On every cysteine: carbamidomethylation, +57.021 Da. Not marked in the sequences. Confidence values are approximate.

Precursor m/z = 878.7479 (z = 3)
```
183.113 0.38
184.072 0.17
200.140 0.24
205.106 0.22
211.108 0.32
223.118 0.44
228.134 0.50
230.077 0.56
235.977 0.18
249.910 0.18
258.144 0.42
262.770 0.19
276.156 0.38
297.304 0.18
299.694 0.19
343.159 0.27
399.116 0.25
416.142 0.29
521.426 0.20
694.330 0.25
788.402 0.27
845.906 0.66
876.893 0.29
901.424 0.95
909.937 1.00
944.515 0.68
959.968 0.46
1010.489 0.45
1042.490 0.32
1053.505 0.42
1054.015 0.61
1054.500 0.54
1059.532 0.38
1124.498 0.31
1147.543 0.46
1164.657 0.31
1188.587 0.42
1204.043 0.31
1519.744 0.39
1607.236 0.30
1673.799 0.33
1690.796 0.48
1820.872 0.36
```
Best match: LNDGESTVQGNSMLEDRPTSNLEK (0.90)
Modifications: none | Molecular formula: C106H176N32O44S | Intensity explained: 60% | Bond coverage: 11 of 23 | Protein: Unconventional myosin-VIIa (Myo7a, P97479) | Neutral mass: 2633.222 Da
Assigned peaks:
```
183.113 0.38 (unknown)
184.072 0.17 (unknown)
200.140 0.24 (a2+)
205.106 0.22 (unknown)
211.108 0.32 (b2-NH3+)
223.118 0.44 (unknown)
228.134 0.50 (b2+)
230.077 0.56 (int. ND)
235.977 0.18 (unknown)
249.910 0.18 (unknown)
258.144 0.42 (y2-H2O+)
262.770 0.19 (unknown)
276.156 0.38 (y2+)
297.304 0.18 (unknown)
299.694 0.19 (unknown)
343.159 0.27 (b3+)
399.116 0.25 (unknown)
416.142 0.29 (int. NDGE)
521.426 0.20 (unknown)
694.330 0.25 (unknown)
788.402 0.27 (y7+)
845.906 0.66 (y15++)
876.893 0.29 (unknown)
901.424 0.95 (y16-NH3++)
909.937 1.00 (y16++)
944.515 0.68 (y8+)
959.968 0.46 (unknown)
1010.489 0.45 (unknown)
1042.490 0.32 (unknown)
1053.505 0.42 (y19++)
1054.015 0.61 (y19++ iso1)
1054.500 0.54 (unknown)
1059.532 0.38 (y9+)
1124.498 0.31 (unknown)
1147.543 0.46 (unknown)
1164.657 0.31 (unknown)
1188.587 0.42 (y10+)
1204.043 0.31 (y22++)
1519.744 0.39 (y13+)
1607.236 0.30 (unknown)
1673.799 0.33 (y15-NH3+)
1690.796 0.48 (y15+)
1820.872 0.36 (unknown)
```

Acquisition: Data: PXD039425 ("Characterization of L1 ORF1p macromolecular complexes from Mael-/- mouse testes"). Biological source: Mus musculus. Recorded for this sample: strain: C57BL/6; material: testis extract; genotype: Mael knockout; time: 3 months of age; treatment: anti-ORF1p immunoprecipitation; rnase treatment: RNase A, T1 and I. Enzyme used for proteolysis: trypsin. The fragmentation method was HCD, and the measurements were made on Q Exactive.